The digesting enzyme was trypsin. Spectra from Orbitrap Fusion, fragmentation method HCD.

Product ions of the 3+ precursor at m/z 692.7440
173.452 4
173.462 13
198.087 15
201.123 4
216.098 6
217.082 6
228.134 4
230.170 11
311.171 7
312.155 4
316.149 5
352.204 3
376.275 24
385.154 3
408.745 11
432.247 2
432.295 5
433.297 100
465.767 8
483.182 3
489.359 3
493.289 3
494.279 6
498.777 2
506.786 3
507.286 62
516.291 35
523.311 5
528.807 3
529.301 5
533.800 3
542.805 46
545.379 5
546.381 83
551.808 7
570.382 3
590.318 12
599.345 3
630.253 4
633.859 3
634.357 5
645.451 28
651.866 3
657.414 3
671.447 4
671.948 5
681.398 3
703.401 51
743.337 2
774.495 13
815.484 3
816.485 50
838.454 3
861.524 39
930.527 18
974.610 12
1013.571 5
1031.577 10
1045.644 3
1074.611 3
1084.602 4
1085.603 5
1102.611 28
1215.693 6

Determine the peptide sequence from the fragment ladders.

With a charge of 3+, the precursor at m/z 692.7440 amounts to 2075.210 Da as a neutral molecule.

Stepping through the y ions from the C-terminus, beginning from water plus a proton (19.018):
y1 376.275: +357.257 = K(+229.16)
y2 433.297: +57.022 = G
y3 546.381: +113.084 = L/I
y4 645.451: +99.070 = V
y5 774.495: +129.044 = E
y6 861.524: +87.029 = S
y7 974.610: +113.086 = L/I
y8 1045.644: +71.034 = A
MH+ - last y ion: 1030.57 = residues left unassigned

b series, read from the N-terminus, beginning at a proton (1.007):
b2 432.247: +431.240 = a gap (could be A + M, or D + S, or T + T, after taking off the terminal +229.16, in either order)
b4 590.318: +158.071 = a gap (could be A + S, or G + T, in either order)
b5 703.401: +113.083 = L/I
b6 816.485: +113.084 = L/I
b7 930.527: +114.042 = N
b8 1031.577: +101.050 = T
b9 1102.611: +71.034 = A
b10 1215.693: +113.082 = L/I

Result: [gap 431.240][gap 158.071]LLNTALSEVLGK[+229.1629], incomplete where a mass is shown. Each L may be isoleucine.

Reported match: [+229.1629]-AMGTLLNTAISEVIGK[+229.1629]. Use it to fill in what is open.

431.240 = [+229.1629]-AM (calculated 431.241)
158.071 = GT (calculated 158.069)
Its calculated mass is 2075.207 Da, and the precursor gives 2075.210.

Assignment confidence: 0.99
Assigned peaks:
internal-NT-H2O	198.09
internal-IS	201.12
internal-NT	216.10
internal-SE	217.08
internal-LN	228.13
whole tag	230.17
internal-SEV	316.15
y1	376.28
b2	432.25
y2	433.30
y3	546.38
b4	590.32
y4	645.45
b5	703.40
y5	774.50
b6	816.49
y6	861.52
b7	930.53
y7	974.61
b8-H2O	1013.57
b8	1031.58
y8	1045.64
a9	1074.61
b9-H2O	1084.60
b9-H2O iso1	1085.60
b9	1102.61
b10	1215.69